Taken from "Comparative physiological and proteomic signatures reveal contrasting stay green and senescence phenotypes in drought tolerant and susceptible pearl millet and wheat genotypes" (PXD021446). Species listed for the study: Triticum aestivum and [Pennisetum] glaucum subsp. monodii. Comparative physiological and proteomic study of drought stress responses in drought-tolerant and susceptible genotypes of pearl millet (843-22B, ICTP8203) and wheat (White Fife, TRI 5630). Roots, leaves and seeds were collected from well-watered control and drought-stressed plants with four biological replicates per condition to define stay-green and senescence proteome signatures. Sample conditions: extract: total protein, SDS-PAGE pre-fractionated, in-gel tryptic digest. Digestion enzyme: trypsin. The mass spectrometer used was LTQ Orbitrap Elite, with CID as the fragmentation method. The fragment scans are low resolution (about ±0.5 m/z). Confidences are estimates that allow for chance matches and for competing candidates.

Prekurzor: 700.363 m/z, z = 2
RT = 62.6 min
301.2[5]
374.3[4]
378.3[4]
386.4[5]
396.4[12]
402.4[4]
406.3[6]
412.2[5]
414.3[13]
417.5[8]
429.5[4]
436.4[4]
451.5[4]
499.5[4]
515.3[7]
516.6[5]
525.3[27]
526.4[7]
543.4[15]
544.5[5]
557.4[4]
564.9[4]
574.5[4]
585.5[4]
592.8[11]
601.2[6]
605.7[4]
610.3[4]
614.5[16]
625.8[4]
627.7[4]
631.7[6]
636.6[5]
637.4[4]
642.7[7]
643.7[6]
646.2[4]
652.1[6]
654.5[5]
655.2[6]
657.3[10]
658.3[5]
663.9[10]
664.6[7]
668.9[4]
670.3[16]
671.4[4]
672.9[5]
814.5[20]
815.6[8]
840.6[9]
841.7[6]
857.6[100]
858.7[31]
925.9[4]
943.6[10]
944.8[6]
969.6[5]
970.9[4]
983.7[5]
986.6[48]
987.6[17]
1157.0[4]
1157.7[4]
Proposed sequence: ATAGIEPEDVAK(carb)R [85%]
PTMs: carbamylation on K12 | Elemental formula: C58H98N18O22 | Calculated mass: 1398.7103 Da | Intensity explained: 54% | Stretches of unproven order: A1-G4, P7-V10, A11-R13
Peak identities: 301.2 [b4], 386.4 [a5], 396.4 [b5-H2O], 414.3 [b5], 417.5 [y3], 515.3 [a6], 525.3 [b6-H2O], 526.4 [b6-H2O+i], 543.4 [b6], 544.5 [b6+i], 614.5 [y5-NH3 or y11(2+)], 857.6 [y7], 858.7 [y7+i], 969.6 [y8-NH3], 983.7 [b10], 986.6 [y8], 987.6 [y8+i]